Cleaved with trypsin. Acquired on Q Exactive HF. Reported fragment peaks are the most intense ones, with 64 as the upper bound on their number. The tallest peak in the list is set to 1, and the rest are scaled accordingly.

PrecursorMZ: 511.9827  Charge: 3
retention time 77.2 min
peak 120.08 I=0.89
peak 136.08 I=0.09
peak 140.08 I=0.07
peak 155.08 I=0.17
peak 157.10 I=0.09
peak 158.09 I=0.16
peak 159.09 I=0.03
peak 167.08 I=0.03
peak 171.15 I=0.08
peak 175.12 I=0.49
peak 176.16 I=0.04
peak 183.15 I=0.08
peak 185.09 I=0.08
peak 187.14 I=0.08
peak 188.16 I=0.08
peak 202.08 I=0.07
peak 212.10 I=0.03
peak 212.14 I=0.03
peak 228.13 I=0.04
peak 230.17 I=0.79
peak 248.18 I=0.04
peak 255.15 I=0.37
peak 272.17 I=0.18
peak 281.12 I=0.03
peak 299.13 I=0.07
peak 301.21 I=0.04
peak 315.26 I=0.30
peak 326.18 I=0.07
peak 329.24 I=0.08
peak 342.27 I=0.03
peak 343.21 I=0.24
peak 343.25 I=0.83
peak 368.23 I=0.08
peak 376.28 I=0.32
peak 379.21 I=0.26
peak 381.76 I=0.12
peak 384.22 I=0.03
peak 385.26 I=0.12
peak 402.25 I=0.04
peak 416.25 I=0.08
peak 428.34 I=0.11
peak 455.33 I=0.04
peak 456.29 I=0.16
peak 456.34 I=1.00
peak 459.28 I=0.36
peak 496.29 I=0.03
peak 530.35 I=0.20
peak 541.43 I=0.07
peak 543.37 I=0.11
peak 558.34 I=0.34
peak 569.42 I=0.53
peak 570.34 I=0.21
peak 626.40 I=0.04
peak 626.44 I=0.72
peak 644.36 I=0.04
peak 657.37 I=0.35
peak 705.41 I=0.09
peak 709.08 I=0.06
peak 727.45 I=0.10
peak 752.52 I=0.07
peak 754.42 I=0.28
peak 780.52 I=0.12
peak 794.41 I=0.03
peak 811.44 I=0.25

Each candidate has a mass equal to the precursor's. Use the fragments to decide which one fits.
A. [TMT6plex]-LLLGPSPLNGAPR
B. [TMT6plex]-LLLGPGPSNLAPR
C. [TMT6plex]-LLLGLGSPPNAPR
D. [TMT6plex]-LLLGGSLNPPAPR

Candidate B: [TMT6plex]-LLLGPGPSNLAPR. Matched b and y fragment ions: 8 for A, 13 for B, 8 for C and 8 for D.

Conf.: very high, 99%
Assignments: [(155.08, "int(GP)"), (157.10, "int(PS-CO)"), (158.09, "y1-NH3"), (167.08, "int(PS-H2O)"), (175.12, "y1"), (185.09, "int(PS)"), (202.08, "int(SN)"), (212.10, "int(GPG)"), (228.13, "int(NL)"), (230.17, "tag ion"), (255.15, "y2-NH3"), (272.17, "y2"), (281.12, "int(PSN-H2O)"), (299.13, "int(PSN)"), (315.26, "a1"), (326.18, "y3-NH3"), (343.21, "y3"), (343.25, "b1"), (428.34, "a2"), (456.29, "y4"), (456.34, "b2"), (541.43, "a3"), (569.42, "b3"), (570.34, "y5"), (626.44, "b4"), (657.37, "y6"), (752.52, "a6"), (754.42, "y7"), (780.52, "b6"), (794.41, "y8-NH3"), (811.44, "y8")]